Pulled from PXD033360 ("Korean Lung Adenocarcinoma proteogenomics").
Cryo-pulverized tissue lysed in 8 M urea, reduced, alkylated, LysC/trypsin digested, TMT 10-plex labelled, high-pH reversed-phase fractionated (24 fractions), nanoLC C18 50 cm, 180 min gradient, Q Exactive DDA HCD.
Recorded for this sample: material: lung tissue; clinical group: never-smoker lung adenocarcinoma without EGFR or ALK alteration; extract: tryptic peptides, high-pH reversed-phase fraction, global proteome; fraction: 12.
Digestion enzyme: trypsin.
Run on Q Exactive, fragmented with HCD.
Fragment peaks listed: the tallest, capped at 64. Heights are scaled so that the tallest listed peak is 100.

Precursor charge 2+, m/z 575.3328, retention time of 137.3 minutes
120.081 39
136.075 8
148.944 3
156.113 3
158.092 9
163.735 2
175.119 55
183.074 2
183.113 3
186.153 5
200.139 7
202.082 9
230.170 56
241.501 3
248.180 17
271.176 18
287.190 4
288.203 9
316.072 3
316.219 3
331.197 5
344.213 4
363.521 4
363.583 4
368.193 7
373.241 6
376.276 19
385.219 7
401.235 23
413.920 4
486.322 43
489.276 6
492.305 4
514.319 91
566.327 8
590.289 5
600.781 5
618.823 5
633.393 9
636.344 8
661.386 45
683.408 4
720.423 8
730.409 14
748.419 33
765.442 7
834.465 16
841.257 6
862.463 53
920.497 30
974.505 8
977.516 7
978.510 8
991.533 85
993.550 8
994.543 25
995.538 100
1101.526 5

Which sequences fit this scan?
[+229.1629]-GGGIFSNLR
Confidence in the match: 0.99

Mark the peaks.
F immonium 120.081 | y1-NH3+ 158.092 | y1+ 175.119 | SN internal 202.082 | intact tag 230.170 | y2-NH3+ 271.176 | b1+ 287.190 | y2+ 288.203 | a2+ 316.219 | b2+ 344.213 | a3+ 373.241 | y3-NH3+ 385.219 | b3+ 401.235 | a4+ 486.322 | y4+ 489.276 | b4+ 514.319 | p-H2O++ 566.327 | a5+ 633.393 | y5+ 636.344 | b5+ 661.386 | a6+ 720.423 | b6-H2O+ 730.409 | b6+ 748.419 | a7+ 834.465 | b7+ 862.463

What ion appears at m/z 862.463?
Ion: b7+. m/z: 862.463. Corresponds to the first 7 residues (GGGIFSN), charge 1+.

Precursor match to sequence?
A theoretical m/z of 575.3325 puts the error at +0.5 ppm.

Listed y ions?
y1, y2, y4 and y5.